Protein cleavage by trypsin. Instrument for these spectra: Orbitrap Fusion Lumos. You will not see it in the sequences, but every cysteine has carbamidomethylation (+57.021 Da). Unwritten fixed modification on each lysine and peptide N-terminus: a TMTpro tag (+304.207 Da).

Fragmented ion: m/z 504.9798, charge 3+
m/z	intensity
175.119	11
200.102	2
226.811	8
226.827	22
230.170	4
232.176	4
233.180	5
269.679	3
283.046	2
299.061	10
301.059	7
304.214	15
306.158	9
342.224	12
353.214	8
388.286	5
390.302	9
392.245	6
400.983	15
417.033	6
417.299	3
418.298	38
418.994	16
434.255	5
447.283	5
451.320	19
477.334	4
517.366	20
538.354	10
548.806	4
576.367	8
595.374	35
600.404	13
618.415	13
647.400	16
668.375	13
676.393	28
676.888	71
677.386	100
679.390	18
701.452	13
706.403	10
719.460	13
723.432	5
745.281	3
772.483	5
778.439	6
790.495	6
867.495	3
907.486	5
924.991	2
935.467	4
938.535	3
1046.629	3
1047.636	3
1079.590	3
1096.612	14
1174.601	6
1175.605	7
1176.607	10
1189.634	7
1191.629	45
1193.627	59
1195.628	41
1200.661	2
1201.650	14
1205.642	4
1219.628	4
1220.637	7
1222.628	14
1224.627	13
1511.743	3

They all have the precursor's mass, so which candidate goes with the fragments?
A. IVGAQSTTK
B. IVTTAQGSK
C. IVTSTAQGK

IVTTAQGSK, candidate B. Compare the matched b and y ions: 3 for A, 10 for B and 4 for C.

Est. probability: 0.99
Peak annotations: [(418.30, "b1"), (595.37, "y3"), (517.37, "b2"), (451.32, "y1"), (600.40, "b3-H2O"), (719.46, "b4"), (701.45, "b4-H2O"), (618.42, "b3"), (706.40, "y4-NH3"), (538.35, "y2"), (390.30, "a1"), (353.21, "y4-H2O++"), (790.50, "b5"), (723.43, "y4"), (772.48, "b5-H2O"), (269.68, "y2++")]